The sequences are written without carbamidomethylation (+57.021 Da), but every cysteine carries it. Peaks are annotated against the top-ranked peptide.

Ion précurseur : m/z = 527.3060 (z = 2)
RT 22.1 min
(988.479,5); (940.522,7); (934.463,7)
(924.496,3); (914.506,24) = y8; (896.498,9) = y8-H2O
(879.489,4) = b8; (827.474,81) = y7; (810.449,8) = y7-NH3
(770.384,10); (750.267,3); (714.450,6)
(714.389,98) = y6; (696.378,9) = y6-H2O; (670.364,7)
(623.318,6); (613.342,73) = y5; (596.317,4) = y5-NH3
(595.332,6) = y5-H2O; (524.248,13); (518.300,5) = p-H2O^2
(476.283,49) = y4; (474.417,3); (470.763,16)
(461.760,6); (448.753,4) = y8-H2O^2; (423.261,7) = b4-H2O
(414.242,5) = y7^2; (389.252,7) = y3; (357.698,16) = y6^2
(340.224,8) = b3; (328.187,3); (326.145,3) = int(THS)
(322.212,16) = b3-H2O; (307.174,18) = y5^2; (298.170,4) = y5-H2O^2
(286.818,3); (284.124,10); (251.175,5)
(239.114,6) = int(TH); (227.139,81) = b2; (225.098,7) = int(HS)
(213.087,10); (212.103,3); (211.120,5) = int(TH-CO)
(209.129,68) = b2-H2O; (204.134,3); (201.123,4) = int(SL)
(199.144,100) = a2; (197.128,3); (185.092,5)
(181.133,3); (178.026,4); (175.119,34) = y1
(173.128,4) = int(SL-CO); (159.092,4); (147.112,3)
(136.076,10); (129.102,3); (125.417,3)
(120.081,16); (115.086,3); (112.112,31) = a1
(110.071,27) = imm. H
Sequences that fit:
* (+26.02)-ISLTHSLTR	80%
Measured neutral mass: 1052.597 Da

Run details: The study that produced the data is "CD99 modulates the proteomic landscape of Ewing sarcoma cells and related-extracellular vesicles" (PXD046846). The sample was sourced from Homo sapiens. The sample: strain: TC-71; material: extracellular vesicles from cell culture medium; health: Ewing sarcoma; medium: IMDM with 10% vesicle-depleted fetal bovine serum; time: 24 h conditioning; extract: RIPA lysate, tryptic digest. The digestion used trypsin. Data were collected on Q Exactive.